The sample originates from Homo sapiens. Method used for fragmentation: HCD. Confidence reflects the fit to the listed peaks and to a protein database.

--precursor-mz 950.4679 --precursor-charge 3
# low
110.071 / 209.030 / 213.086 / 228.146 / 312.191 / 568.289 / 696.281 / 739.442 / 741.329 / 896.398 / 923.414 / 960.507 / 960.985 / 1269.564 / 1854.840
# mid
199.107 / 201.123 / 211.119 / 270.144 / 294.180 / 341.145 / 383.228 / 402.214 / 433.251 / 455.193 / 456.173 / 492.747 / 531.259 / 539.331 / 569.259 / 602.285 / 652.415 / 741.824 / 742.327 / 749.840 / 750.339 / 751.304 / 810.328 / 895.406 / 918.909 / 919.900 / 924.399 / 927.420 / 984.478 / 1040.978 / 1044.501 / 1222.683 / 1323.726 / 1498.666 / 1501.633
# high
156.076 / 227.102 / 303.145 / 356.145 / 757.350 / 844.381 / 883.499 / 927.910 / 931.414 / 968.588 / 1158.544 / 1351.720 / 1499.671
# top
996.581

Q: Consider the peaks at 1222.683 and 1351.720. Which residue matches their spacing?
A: The gap is 129.037, which matches glutamate (E), residue mass 129.043.

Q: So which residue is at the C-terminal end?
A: Residue: histidine (H).

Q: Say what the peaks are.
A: 156.076 y1, 303.145 y2, 402.214 y3, 531.259 y4, 757.350 y6, 844.381 y7, 931.414 y8, 1044.501 y9, 1158.544 y10, 1498.666 y13, 749.840 y13(2+), 927.420 y16(2+), 228.146 b2, 539.331 b5, 652.415 b6, 739.442 b7, 883.499 b9, 996.581 b10, 1222.683 b12, 1351.720 b13, 1269.564 y11-NH3, 741.329 y13-NH3(2+), 918.909 y16-NH3(2+), 211.119 b2-NH3, 433.251 b9-H2O(2+), 968.588 a10, 1323.726 a13, 199.107 internal PT, 201.123 internal LS, 213.086 internal PD, 227.102 internal PE, 294.180 internal PTI-H2O, 312.191 internal PTI, 341.145 internal PDQ, 356.145 internal PEE, 602.285 internal PEEVF, 696.281 internal PEEPDQ, 110.071 imm(H), 750.339 y13(2+) M+1, 1499.671 y13 M+1

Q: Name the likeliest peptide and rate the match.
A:
  ARPTILSSGLPEEPDQNLSSPEEVFH, probability 99%

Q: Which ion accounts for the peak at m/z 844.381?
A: That peak, m/z 844.381, is y7: the last 7 residues (SPEEVFH), charge 1+.

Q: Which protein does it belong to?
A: Early estrogen-induced gene 1 protein (EEIG1, Q5T9C2), residues 198 to 223.